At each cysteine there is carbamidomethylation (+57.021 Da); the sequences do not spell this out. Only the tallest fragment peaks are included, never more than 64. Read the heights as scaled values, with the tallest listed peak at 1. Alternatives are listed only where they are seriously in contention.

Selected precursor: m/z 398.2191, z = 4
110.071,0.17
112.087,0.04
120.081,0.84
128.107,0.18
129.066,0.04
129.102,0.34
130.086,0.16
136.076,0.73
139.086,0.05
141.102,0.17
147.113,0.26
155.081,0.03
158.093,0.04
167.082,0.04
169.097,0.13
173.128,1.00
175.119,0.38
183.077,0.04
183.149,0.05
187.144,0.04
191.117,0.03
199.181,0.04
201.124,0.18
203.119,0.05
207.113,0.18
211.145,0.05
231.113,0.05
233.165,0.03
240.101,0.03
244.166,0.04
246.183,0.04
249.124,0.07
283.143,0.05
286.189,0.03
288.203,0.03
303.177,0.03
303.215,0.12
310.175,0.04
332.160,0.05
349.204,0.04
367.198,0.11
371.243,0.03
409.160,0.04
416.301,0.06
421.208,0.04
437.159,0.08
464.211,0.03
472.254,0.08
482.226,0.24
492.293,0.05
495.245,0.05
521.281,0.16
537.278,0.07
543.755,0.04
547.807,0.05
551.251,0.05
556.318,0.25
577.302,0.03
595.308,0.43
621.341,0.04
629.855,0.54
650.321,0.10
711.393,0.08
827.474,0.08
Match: PAYFQRPENALKR
Estimated probability: 99%
PTMs: none
Molecular formula: C72H112N22O19
Error: -0.1 ppm
Backbone bonds with an ion: 9 of 12
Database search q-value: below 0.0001
Protein match: Eukaryotic translation initiation factor 3 subunit A (EIF3A, Q14152)
Location: 2-14
Order not fixed by the main ion series: P1-A2, P7-E8, N9-A10
Fragment assignments: {"175.119": "y1", "303.215": "y2", "416.301": "y3", "827.474": "y7", "492.293": "y8²⁺", "556.318": "y9²⁺", "629.855": "y10²⁺", "711.393": "y11²⁺", "169.097": "b2", "332.160": "b3", "495.245": "b8²⁺", "158.093": "y1-NH3", "286.189": "y2-NH3", "547.807": "y9-NH3²⁺", "621.341": "y10-NH3²⁺", "543.755": "b9-NH3²⁺", "141.102": "a2", "112.087": "imm. R-NH3", "120.081": "imm. F", "136.076": "imm. Y"}

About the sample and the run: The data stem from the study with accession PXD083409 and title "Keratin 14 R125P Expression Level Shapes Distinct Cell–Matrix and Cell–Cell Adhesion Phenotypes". In terms of species, the sample is from Homo sapiens. Sample conditions: material: integrin adhesion complexes from keratinocytes; time: 72 h culture; extract: DTBP-crosslinked integrin adhesion complex isolation, in-gel trypsin digestion. Protease: trypsin. What were the spectra measured on? Q Exactive HF.